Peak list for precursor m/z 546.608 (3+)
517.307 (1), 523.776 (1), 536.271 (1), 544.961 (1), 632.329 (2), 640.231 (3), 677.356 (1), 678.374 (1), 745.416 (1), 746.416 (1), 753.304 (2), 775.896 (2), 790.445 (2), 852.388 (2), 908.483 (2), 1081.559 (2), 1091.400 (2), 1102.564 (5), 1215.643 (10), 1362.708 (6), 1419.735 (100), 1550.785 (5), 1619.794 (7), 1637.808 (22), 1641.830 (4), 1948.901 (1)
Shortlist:
1) SMGFIGHYLDQK(hib)R [fairly confident, 85%]
Modified residues: hydroxyisobutyrylation on K12
Monoisotopic mass: 1636.8032 Da
Matched intensity: 83%
Backbone bonds with an ion: 9 of 12
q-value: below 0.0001
From protein: ATP-citrate synthase (Acly, Q91V92)
Protein positions: 1056-1068
Protein's organism: Mus musculus
Measured neutral mass: 1636.802 Da
Labelled peaks: 517.31 -> y3; 632.33 -> y4; 745.42 -> y5; 775.90 -> y12++; 908.48 -> y6; 1102.56 -> y8; 1215.64 -> y9; 1362.71 -> y10; 1419.74 -> y11; 1550.79 -> y12; 1637.81 -> precursor

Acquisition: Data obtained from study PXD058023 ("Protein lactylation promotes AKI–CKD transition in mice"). Species of origin: Mus musculus. Conditions of this sample: material: kidney. The enzyme used for digestion was trypsin. Data were collected on timsTOF Pro. Charge deconvolution was applied to those fragments whose charge was readable.